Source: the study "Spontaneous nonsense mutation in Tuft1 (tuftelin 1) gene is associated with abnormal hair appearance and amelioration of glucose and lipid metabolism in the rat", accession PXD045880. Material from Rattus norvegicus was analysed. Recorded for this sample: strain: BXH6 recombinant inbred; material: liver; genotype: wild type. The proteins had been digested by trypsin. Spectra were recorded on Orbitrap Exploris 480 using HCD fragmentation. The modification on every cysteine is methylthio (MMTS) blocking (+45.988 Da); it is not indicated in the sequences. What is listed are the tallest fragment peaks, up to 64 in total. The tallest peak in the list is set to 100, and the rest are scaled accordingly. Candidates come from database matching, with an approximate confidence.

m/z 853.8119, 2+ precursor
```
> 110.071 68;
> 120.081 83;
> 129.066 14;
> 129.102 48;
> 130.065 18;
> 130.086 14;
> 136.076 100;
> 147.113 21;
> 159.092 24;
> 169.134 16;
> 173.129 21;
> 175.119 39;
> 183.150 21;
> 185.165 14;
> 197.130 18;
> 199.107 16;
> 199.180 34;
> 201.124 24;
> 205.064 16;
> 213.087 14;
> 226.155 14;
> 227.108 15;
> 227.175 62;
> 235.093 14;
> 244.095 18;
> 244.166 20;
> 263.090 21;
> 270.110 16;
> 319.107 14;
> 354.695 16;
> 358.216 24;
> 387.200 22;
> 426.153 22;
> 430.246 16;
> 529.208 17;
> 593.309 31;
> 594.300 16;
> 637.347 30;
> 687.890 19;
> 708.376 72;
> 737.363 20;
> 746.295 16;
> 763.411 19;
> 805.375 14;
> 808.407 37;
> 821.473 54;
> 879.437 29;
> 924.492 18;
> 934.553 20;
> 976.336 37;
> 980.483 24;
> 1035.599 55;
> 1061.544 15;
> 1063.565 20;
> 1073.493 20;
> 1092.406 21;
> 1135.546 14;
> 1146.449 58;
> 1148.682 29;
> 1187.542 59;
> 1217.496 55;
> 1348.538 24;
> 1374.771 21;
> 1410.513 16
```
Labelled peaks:
m/z 213.087: b_2
m/z 270.110: b_3
m/z 529.208: b_6
m/z 1092.406: b_13
m/z 1410.513: b_17
m/z 120.081: immonium F
Best hit: DPGMGAM[Oxidation]GGMGGGM[Oxidation]GGGMF (confidence 20%) / DPGMGAMGGM[Oxidation]GGGM[Oxidation]GGGMF (confidence 20%) / DPGMGAM[Oxidation]GGMGGGMGGGM[Oxidation]F (confidence 15%) / DPGMGAMGGM[Oxidation]GGGMGGGM[Oxidation]F (confidence 15%) / other (confidence 30%)
Neutral mass: 1705.609 Da